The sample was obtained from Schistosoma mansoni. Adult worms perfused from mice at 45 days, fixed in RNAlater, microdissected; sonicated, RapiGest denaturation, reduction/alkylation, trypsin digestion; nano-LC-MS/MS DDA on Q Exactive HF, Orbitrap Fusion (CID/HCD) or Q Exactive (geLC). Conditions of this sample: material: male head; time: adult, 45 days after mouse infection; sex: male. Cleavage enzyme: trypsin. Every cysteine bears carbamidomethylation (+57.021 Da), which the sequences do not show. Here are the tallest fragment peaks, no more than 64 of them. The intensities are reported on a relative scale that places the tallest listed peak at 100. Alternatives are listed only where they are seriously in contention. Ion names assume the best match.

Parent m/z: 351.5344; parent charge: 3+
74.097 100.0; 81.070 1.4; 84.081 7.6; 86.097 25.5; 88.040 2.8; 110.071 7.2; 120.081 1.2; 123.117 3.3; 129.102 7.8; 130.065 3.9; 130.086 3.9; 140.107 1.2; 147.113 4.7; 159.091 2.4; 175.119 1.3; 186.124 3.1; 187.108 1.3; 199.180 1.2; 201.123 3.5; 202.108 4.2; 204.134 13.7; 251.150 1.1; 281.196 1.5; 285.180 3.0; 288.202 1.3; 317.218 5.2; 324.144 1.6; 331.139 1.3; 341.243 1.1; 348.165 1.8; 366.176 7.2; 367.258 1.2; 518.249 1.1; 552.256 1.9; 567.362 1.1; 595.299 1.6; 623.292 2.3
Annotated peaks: 147.113 (y1 +K) | 204.134 (y2 +G) | 317.218 (y3 +I) | 366.176 (b3 +DLH) | 552.256 (b4 +W) | 623.292 (b5 +A) | 129.102 (y1-H2O) | 130.086 (y1-NH3) | 186.124 (y2-H2O) | 187.108 (y2-NH3) | 348.165 (b3-H2O) | 88.040 (a1) | 201.123 (a2) | 595.299 (a5) | 84.081 (immonium K-NH3) | 86.097 (immonium L/I) | 110.071 (immonium H) | 159.091 (immonium W)
Top hit: DLHWALIGK - 99%
Formula: C50H77N13O12
Theoretical neutral mass: 1051.5815 Da
Bonds covered: 6 of 8
Protein: TGc domain-containing protein (A0A5K4F232)
Measured neutral mass: 1051.581 Da
Order not shown by the fragments: D1-H3